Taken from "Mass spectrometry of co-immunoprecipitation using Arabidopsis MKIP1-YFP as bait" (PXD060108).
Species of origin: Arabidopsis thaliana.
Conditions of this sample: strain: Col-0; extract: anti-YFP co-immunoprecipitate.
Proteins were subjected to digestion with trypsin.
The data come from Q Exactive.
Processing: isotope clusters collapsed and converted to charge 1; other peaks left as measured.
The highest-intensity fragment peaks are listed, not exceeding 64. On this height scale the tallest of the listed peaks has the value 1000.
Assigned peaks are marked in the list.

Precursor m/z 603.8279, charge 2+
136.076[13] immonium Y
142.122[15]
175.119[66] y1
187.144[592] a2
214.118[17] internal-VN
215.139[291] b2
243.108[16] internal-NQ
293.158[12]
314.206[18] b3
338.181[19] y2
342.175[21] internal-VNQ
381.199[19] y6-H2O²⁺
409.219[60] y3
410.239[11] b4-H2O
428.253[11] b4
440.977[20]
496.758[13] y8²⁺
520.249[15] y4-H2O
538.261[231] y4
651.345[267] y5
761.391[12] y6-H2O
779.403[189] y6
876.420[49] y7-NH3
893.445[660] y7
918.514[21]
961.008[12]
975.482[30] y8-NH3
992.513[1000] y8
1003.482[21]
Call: TIVNQIEAYR (confidence 99%)
Mods: none
Calculated mass: 1205.6404 Da
Mass error: +0.7 ppm
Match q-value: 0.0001